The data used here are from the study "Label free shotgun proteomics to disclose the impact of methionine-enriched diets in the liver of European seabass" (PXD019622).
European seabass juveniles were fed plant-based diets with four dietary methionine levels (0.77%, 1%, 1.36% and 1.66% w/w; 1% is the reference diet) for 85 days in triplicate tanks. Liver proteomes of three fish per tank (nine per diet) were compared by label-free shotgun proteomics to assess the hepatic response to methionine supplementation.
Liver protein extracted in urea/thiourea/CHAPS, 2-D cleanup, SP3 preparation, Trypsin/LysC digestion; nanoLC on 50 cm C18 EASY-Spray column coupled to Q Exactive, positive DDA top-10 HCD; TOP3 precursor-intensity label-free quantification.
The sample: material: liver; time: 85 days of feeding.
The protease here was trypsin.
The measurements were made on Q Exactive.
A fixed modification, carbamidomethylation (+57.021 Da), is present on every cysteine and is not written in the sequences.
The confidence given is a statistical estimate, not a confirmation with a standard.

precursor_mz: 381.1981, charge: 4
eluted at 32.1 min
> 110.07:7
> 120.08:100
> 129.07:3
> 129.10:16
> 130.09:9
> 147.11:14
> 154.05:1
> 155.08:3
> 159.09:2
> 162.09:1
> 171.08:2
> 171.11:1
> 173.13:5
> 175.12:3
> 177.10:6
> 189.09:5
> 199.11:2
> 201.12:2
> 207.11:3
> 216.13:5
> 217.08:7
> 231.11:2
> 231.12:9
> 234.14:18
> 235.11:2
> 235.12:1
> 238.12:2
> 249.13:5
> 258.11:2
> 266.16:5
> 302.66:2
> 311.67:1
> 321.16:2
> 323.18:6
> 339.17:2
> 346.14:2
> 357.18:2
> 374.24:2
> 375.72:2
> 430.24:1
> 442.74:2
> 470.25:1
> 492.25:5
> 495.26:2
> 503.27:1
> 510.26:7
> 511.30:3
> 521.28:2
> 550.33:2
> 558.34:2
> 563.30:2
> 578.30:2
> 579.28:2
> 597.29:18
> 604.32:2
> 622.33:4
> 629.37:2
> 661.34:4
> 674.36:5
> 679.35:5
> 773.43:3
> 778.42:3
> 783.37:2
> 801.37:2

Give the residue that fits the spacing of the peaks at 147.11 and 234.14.
They sit 87.03 apart, and that matches serine (S) (residue mass 87.03).

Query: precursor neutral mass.
1520.763 Da. Working: subtract the proton mass 1.00728 from the m/z, then multiply by 4.

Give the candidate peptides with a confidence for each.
{"KHPGTTVGFSEFSK": "99%"}

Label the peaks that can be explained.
{"imm H": 110.07, "imm F": 120.08, "y1-H2O": 129.10, "y1-NH3": 130.09, "y1": 147.11, "internal PG": 155.08, "internal TV-CO": 173.13, "internal SE-CO": 189.09, "internal TV": 201.12, "internal FS-CO": 207.11, "y2-H2O": 216.13, "internal SE": 217.08, "y2": 234.14, "internal FS": 235.11, "internal HP": 235.12, "b2-NH3": 249.13, "b2": 266.16, "b6-H2O++": 302.66, "b6++": 311.67, "internal PGTT": 357.18, "y4-H2O": 492.25, "b5-H2O": 503.27, "y4": 510.26, "b5": 521.28, "y5-H2O": 579.28, "y5": 597.29, "b6-H2O": 604.32, "b6": 622.33, "b8": 778.42, "y7-H2O": 783.37, "y7": 801.37}

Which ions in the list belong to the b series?
b2, b5, b6 and b8.

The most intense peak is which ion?
What appears at m/z 120.08 is imm F, namely the immonium ion of phenylalanine.

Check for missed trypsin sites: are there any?
Yes, 1; the enzyme did not cut after K1.